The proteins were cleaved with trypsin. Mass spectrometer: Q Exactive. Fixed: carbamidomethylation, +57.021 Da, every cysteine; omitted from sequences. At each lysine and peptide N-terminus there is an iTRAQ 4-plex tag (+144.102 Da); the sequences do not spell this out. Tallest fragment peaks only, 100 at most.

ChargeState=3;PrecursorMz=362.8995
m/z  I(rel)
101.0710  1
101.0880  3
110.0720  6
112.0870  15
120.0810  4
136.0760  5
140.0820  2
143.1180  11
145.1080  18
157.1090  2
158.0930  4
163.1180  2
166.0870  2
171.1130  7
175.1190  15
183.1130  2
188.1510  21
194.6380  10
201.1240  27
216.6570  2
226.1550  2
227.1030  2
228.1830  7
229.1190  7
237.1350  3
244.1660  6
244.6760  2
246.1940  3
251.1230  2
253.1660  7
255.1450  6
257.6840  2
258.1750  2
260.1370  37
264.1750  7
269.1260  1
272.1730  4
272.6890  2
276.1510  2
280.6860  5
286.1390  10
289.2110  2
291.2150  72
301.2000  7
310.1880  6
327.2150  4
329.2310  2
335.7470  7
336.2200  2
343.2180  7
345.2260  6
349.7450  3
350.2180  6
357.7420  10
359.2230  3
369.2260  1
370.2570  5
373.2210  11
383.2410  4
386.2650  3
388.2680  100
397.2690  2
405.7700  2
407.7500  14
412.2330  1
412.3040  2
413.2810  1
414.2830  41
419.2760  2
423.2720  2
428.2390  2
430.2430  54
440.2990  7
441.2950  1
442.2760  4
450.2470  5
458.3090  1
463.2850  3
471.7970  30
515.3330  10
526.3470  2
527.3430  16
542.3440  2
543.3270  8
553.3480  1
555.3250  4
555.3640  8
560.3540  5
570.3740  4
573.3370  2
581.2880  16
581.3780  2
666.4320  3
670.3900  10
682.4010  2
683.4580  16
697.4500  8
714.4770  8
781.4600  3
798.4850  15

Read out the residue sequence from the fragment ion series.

The 3+ precursor at m/z 362.8995 corresponds to a neutral mass of 1085.677 Da.

y ions, from the C-terminus, starting at water plus a proton (19.018):
y1 291.2150: +272.1972 = K(+144.10)
y2 388.2680: +97.0530 = P
y ion 714.4770: +326.2090 = an unassigned stretch
Whole peptide (MH+) minus the last y ion: 372.21 = a gap, perhaps D + L/I, or E + V, or M + P, or N + N, after taking off the terminal +144.10

From the N-terminus, the b series, with one proton (1.007) as its origin:
b1 260.1370: +259.1297 = D with the terminal +144.10
b2 373.2210: +113.0840 = L/I
b3 430.2430: +57.0220 = G
b4 543.3270: +113.0840 = L/I
From the last b ion to the whole peptide (MH+ - H2O): 525.35 = an unassigned stretch

b 543.3270 plus y 388.2680 differs from the neutral mass plus two protons by 156.10 = R

Sequence matched: DLGLRPK (theoretical mass 1085.680 Da). Telling L from I takes more than these masses.

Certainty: 0.99
Fragment annotation:
ion	m/z
imm. R-NH3	112.09
int(LG-CO)	143.12
cleaved tag	145.11
int(LG)	171.11
y2(2+)	194.64
b1	260.14
y3-NH3(2+)	264.18
y3(2+)	272.69
y1	291.22
int(GLR)	327.22
y4(2+)	329.23
a2	345.23
b5(2+)	350.22
y5(2+)	357.74
y2-H2O	370.26
b2	373.22
y2	388.27
y6-NH3(2+)	405.77
b3-H2O	412.23
y6(2+)	414.28
b3	430.24
int(LGLR)	440.30
a4	515.33
y3-NH3	527.34
b4	543.33
b5-NH3	682.40
y5-NH3	697.45
y5	714.48